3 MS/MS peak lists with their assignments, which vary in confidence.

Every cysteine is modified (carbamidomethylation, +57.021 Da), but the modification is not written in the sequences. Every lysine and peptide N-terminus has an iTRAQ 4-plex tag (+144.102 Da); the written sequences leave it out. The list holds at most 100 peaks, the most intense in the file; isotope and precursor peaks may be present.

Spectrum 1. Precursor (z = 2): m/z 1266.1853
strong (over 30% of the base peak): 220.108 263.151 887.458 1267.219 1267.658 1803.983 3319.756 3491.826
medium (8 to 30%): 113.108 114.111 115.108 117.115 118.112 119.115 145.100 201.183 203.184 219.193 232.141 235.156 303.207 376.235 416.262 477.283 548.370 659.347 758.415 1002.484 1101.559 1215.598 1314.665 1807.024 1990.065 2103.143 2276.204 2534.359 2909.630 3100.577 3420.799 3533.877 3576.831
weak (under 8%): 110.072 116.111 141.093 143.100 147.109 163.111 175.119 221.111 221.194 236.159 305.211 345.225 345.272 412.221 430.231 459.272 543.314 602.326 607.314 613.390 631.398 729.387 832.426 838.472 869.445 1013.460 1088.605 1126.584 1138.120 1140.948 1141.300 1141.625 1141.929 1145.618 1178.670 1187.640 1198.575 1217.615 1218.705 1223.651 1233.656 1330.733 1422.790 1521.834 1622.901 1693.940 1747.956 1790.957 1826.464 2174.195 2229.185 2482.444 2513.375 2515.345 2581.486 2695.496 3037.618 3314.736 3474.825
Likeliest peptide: SMEIPGLRAGTPYTVTLHGEVR picked at isotope +3
Estimated confidence: about even, 55%
Close rivals: DLSAAGIGLLAAATQSLSM(ox)PASLGR - less likely, 15%; other - less likely, 30%
Different peptides fit this precursor.
Marked peaks (best match): 110.072 [immonium H]; 114.111 [tag reporter]; 115.108 [tag reporter]; 116.111 [tag reporter]; 117.115 [tag reporter]; 175.119 [y1]; 232.141 [b1]

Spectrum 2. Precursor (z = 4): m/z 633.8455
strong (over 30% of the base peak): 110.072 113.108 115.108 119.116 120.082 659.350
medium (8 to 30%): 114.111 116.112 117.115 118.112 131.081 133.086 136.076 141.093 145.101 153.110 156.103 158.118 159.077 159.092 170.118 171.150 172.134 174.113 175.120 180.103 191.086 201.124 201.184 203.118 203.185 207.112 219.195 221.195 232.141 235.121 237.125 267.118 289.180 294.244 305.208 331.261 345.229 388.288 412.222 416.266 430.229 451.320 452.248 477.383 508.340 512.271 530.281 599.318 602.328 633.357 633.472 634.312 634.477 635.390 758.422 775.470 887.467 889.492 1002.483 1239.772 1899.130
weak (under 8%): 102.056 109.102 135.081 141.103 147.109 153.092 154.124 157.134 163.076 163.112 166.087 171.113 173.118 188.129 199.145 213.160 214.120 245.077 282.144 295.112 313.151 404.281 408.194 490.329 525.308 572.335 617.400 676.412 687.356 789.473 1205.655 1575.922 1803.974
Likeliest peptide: unassigned

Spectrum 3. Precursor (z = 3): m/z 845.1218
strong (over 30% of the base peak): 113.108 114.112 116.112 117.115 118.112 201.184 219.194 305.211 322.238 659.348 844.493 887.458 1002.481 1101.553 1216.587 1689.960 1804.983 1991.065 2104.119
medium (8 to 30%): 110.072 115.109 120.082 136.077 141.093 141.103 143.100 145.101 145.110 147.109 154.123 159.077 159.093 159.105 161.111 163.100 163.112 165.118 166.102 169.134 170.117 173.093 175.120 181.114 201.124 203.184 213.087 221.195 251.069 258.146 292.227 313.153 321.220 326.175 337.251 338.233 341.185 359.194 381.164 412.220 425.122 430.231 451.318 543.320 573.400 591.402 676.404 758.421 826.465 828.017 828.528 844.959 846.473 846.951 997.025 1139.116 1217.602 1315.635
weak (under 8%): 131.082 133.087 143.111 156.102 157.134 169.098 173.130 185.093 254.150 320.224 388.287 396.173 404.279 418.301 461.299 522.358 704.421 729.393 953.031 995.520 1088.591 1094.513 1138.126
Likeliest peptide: unassigned

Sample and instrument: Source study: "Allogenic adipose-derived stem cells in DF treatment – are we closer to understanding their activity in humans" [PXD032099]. Species: Homo sapiens. Conditions of this sample: material: wound scraping; clinical group: neuropathic diabetic foot ulcer. The digesting enzyme was trypsin. Instrument | Q Exactive. The software merged each recognised isotope cluster into one peak at charge 1.